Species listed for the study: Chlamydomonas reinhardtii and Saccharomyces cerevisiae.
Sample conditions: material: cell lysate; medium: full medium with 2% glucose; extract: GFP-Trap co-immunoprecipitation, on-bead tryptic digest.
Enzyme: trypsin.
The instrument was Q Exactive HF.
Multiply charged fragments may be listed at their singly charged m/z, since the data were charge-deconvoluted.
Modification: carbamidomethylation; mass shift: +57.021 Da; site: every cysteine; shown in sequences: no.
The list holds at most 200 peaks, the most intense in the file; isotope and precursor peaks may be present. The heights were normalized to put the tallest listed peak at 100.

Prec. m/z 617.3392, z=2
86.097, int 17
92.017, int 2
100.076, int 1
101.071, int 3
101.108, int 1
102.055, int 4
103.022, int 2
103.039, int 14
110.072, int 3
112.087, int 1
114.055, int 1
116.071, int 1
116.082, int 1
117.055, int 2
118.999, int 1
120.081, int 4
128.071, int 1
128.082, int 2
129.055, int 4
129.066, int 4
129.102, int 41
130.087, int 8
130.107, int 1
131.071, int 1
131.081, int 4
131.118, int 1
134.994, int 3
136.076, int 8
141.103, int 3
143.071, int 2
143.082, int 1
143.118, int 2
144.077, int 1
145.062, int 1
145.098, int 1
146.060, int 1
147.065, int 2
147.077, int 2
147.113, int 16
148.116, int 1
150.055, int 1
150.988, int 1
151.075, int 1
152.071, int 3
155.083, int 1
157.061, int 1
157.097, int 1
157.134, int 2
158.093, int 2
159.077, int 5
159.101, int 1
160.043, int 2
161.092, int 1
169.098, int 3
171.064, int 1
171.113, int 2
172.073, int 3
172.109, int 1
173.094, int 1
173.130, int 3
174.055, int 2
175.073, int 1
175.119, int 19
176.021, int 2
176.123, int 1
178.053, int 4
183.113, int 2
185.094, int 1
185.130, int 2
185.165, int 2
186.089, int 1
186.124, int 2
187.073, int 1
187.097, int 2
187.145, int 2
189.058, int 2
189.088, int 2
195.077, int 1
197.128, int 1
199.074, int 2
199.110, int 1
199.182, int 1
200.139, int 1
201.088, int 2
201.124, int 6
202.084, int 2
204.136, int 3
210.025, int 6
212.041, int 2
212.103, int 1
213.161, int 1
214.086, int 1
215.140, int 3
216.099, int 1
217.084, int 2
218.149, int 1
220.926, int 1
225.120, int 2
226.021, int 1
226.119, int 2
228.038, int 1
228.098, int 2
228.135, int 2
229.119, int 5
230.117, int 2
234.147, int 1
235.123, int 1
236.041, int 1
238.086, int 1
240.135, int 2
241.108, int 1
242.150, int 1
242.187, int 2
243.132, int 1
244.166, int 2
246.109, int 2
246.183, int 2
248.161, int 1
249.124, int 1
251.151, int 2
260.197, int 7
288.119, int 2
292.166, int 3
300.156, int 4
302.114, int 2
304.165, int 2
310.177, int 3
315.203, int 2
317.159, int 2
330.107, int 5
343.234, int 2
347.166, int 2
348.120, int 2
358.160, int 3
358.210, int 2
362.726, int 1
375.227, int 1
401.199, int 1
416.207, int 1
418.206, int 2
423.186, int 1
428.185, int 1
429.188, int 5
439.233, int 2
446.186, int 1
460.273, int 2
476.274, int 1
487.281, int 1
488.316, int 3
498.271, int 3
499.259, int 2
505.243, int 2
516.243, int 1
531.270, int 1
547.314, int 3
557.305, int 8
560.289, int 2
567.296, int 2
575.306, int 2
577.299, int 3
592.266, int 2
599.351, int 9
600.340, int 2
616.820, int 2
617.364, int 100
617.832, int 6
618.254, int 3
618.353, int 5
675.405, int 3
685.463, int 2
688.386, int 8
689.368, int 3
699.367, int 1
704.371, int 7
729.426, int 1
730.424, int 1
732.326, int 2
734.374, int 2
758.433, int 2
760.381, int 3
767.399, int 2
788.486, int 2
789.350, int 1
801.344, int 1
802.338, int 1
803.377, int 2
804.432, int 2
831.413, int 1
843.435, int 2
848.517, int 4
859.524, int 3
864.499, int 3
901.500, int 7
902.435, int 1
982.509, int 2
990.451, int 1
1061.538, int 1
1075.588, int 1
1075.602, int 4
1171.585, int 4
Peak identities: 147.113 -> y1 | 260.197 -> y2 | 547.314 -> y5 | 675.405 -> y6 | 788.486 -> y7 | 859.524 -> y8 | 1075.602 -> y10 | 159.077 -> b2 | 246.109 -> b3 | 446.186 -> b5 | 129.102 -> y1-H2O | 130.087 -> y1-NH3 | 242.187 -> y2-H2O | 343.234 -> y3-H2O | 228.098 -> b3-H2O | 131.081 -> a2 | 86.097 -> imm(L/I) | 101.108 -> imm(K) | 102.055 -> imm(E) | 130.107 -> y1-H2O iso1 | 148.116 -> y1 iso1
Peptide call: SASEAIKGETLK (near certain, 99%)
Mods: none
Chemical formula: C52H92N14O20
Calculated mass: 1232.6612 Da
Precursor mass error: +2.1 ppm
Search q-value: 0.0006
Protein match: BEM1-interacting protein 2 (BOI2, P39969)
Location: 721-732
Species: Saccharomyces cerevisiae
Stretches of unproven order: S1-A2, G8-T10